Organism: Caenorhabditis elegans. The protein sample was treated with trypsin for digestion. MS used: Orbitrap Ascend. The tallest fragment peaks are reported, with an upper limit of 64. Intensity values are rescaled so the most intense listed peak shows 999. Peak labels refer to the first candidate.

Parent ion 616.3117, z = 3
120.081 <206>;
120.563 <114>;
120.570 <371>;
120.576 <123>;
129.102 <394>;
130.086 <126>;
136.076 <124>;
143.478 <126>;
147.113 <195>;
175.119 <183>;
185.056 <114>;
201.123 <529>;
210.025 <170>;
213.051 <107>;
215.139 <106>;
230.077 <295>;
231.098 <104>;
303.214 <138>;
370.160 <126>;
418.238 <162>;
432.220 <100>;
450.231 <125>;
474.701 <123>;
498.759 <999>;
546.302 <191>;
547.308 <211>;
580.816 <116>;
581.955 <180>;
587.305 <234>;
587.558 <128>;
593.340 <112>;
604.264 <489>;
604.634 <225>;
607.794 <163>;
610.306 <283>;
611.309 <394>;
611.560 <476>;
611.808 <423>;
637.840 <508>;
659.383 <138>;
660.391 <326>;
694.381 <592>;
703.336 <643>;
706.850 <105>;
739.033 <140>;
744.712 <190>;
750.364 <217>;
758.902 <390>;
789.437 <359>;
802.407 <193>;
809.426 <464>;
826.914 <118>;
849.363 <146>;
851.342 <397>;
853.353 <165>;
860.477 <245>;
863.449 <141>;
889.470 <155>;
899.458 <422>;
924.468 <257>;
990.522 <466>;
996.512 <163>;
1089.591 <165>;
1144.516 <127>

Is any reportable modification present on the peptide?
No, there is none to report.

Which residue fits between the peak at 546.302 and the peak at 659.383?
Delta = 113.081; match: leucine or isoleucine (L/I) (residue mass 113.084).

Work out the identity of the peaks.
{"y12++": 694.381, "y11++": 637.840, "y8": 990.522, "y14++": 809.426, "y1-H2O": 129.102, "y13++": 758.902, "b2": 230.077, "prec-H2O+++": 610.306, "y1": 147.113, "y4": 546.302, "y9": 1089.591, "y3": 418.238, "y7": 889.470, "y2": 303.214, "y5": 659.383, "y1-NH3": 130.086, "y10++": 580.816, "b2-NH3": 213.051}

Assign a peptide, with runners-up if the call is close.
- DNTELNAVTTELQDRK (prob. 99%)
Probably co-isolated: DLKVHSEEYEKNQAEIEATVK (4+), giving y5 547.308, b5 593.340, y6 660.391, y7 789.437, y8 860.477